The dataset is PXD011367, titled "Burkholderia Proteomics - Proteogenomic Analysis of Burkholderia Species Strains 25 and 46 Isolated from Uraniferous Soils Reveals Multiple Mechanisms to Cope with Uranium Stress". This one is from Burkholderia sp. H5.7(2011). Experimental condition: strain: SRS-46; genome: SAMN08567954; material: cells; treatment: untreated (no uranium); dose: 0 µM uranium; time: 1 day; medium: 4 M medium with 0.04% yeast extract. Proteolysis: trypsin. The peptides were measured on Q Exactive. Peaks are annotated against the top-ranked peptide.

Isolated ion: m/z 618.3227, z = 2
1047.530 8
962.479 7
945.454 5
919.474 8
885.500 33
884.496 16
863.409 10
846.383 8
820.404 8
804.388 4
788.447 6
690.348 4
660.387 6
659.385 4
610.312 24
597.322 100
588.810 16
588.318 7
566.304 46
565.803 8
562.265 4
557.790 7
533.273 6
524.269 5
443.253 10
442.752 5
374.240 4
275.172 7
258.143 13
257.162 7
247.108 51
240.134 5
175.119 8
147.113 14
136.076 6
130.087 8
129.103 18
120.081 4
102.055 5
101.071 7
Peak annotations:
129.103 y1-H2O
147.113 y1
258.143 y2-NH3
130.087 y1-NH3
275.172 y2
257.162 y2-H2O
101.071 Q immonium
102.055 E immonium
562.265 b4
374.240 y3
120.081 F immonium
First choice: RFEEK(+43.01)EVQK (very low, 35%); else something else (medium, 65%)
Precursor neutral mass: 1234.631 Da